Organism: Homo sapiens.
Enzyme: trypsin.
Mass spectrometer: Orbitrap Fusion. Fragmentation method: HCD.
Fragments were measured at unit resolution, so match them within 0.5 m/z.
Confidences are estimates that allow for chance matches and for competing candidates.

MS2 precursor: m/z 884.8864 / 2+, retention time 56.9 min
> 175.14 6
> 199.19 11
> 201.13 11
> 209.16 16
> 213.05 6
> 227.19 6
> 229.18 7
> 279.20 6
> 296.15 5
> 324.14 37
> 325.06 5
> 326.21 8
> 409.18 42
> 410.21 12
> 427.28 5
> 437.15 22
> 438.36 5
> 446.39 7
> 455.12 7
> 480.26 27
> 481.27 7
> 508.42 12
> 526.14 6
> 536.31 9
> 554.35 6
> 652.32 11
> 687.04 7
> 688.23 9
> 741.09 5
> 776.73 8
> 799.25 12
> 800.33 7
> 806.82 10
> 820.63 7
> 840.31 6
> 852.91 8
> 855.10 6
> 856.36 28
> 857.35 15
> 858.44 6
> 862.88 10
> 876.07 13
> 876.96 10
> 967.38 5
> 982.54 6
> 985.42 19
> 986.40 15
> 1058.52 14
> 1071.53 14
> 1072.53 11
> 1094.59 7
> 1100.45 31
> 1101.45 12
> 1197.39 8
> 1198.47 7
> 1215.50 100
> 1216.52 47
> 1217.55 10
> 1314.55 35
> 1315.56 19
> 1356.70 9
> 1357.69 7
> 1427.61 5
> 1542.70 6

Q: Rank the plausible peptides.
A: EPDLVDDEGFGDGFTR, 99%

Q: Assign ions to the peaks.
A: y1 175.14, a2 199.19, b2-18 209.16, b2 227.19, b3-18 324.14, a4 427.28, b4-18 437.15, b4 455.12, y4 480.26, y4 13C 481.27, a5 526.14, b5-18 536.31, b5 554.35, y6 652.32, y7 799.25, y7 13C 800.33, y15^2+ 820.63, y8 856.36, y8 13C 857.35, precursor-18^2+ 876.07, y9-18 967.38, y9 985.42, y10 1100.45, y10 13C 1101.45, y11-18 1197.39, y11 1215.50, y11 13C 1216.52, y12 1314.55, y12 13C 1315.56, y13 1427.61, y14 1542.70